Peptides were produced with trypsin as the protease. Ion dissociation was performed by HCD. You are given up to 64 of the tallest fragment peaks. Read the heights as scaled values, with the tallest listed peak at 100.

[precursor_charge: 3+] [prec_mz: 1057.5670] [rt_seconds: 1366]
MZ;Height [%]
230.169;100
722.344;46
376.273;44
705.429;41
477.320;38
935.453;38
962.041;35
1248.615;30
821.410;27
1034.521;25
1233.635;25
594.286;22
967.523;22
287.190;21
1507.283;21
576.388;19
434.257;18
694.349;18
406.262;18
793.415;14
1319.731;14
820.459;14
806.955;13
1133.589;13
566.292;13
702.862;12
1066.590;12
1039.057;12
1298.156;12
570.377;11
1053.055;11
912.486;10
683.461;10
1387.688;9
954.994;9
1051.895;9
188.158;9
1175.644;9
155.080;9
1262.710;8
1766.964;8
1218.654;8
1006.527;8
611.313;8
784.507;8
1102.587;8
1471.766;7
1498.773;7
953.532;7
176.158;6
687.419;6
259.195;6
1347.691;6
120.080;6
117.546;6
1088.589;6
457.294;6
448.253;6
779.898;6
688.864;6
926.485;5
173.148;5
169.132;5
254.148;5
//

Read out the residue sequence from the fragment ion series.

The precursor is at m/z 1057.5670, its charge is 3+, and its neutral mass is 3169.679 Da.

From the C-terminus, the y series, with water plus one proton (19.018) as its origin:
y1 376.273: +357.255 = K(+229.16)
y2 477.320: +101.047 = T
y3 576.388: +99.068 = V
y4 705.429: +129.041 = E
y5 820.459: +115.030 = D
y6 967.523: +147.064 = F
y7 1066.590: +99.067 = V
y9 1262.710: +196.120 = possibly P + V
y10 1319.731: +57.021 = G
y? 1766.964: +447.233 = a gap, not read here
End of the y ladder to MH+: 1403.72 = a gap, not read here

Here is the b series, read from the N-terminus and starting from a proton (1.007):
b1 287.190: +286.183 = G with the terminal +229.16
b2 434.257: +147.067 = F
b3 594.286: +160.029 = C(+57.02)
b4 722.344: +128.058 = Q
b5 821.410: +99.066 = V
b6 935.453: +114.043 = N
b7 1034.521: +99.068 = V
b8 1133.589: +99.068 = V
b9 1248.615: +115.026 = D

b 1248.615 plus y 1766.964 differs from the neutral mass plus two protons by 156.11 = R

What the steps support is [TMT6plex]-GFC[Carbamidomethyl]QVNVVDR[447.233 Da]G[196.120 Da]VFDEVTK[TMT6plex]; they leave the rest open.

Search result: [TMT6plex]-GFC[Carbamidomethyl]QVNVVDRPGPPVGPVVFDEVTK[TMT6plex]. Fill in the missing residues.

PGPPV accounts for the 447.233 gap (calc. 447.248).
PV accounts for the 196.120 gap (calc. 196.121).
Peptide mass: 3169.700 Da (calculated).

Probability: 0.99
Marked peaks: y1 at 376.27 | y2 at 477.32 | y3 at 576.39 | y4 at 705.43 | y5 at 820.46 | y6 at 967.52 | y7 at 1066.59 | y9 at 1262.71 | y10 at 1319.73 | y13^2+ at 806.96 | y15 at 1766.96 | y16^2+ at 962.04 | y20^2+ at 1175.64 | b1 at 287.19 | b2 at 434.26 | b3 at 594.29 | b4 at 722.34 | b5 at 821.41 | b6 at 935.45 | b7 at 1034.52 | b8 at 1133.59 | b9 at 1248.62 | b10^2+ at 702.86 | b12^2+ at 779.90 | b15^2+ at 926.49 | b16^2+ at 954.99 | b18^2+ at 1053.06 | b19^2+ at 1102.59 | b21^2+ at 1233.64 | b22^2+ at 1298.16 | b23^2+ at 1347.69 | y4-H2O at 687.42 | y16-NH3^2+ at 953.53 | b10-NH3 at 1387.69 | b10-NH3^2+ at 694.35 | a1 at 259.20 | a2 at 406.26 | a3 at 566.29 | a5 at 793.42 | a7 at 1006.53 | parent-NH3^3+ at 1051.90 | internal PG at 155.08 | internal PVG at 254.15 | internal PGPPV at 448.25 | imm F at 120.08 | tag ion at 230.17